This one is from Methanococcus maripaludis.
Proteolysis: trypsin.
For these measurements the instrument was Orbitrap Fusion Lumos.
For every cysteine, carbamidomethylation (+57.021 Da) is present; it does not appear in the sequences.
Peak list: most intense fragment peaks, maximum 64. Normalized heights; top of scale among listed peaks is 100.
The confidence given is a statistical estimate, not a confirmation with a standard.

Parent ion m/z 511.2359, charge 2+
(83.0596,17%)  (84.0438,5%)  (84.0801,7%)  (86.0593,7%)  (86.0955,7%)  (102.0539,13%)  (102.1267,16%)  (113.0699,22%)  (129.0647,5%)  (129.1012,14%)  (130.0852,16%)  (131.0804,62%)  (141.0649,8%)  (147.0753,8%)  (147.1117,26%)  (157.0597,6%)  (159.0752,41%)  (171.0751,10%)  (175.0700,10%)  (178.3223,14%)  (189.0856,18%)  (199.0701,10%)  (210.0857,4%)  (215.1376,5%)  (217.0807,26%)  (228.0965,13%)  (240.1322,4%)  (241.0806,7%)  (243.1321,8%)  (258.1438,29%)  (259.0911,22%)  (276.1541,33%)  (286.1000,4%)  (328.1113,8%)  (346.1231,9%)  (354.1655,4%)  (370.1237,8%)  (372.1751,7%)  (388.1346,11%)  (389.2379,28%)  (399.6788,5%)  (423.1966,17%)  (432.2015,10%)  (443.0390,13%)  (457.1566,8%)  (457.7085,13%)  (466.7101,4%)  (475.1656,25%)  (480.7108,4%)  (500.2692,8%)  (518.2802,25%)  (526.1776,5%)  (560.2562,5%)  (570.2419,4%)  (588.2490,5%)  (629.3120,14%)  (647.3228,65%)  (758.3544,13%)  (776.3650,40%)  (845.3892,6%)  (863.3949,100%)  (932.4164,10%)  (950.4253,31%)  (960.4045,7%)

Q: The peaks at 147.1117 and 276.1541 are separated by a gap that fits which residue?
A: A residue mass of 129.0426, that of glutamate (E), matches the observed gap of 129.0424.

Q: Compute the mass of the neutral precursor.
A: M = (m/z − 1.00728) × 2 = 1020.457 Da.

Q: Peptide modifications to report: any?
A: No modifications to list.

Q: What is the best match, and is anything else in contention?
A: ASSEEEIEK
Match probability: 0.99

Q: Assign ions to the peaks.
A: 863.3949: y7 | 647.3228: y5 | 131.0804: a2 | 159.0752: b2 | 776.3650: y6 | 276.1541: y2 | 950.4253: y8 | 258.1438: y2-H2O | 389.2379: y3 | 217.0807: internal SE | 147.1117: y1 | 475.1656: internal SEEE | 518.2802: y4 | 259.0911: internal EE | 189.0856: internal SE-CO | 423.1966: y7-H2O²⁺ | 130.0852: y1-NH3 | 629.3120: y5-H2O | 129.1012: y1-H2O | 228.0965: b3-H2O | 758.3544: y6-H2O | 102.0539: immonium E | 388.1346: internal EEE | 175.0700: internal SS | 199.0701: internal SE-H2O | 432.2015: y7²⁺ | 932.4164: y8-H2O | 346.1231: internal SEE | 328.1113: internal SEE-H2O | 500.2692: y4-H2O | 243.1321: internal EI | 370.1237: internal EEE-H2O | 147.0753: internal SS-CO | 141.0649: b2-H2O | 372.1751: internal EEI | 241.0806: internal EE-H2O | 84.0801: immonium K-NH3 | 86.0955: immonium L/I | 157.0597: internal SS-H2O | 845.3892: y7-H2O | 84.0438: immonium E-H2O | 215.1376: internal EI-CO | 354.1655: internal EEI-H2O | 466.7101: y8-H2O²⁺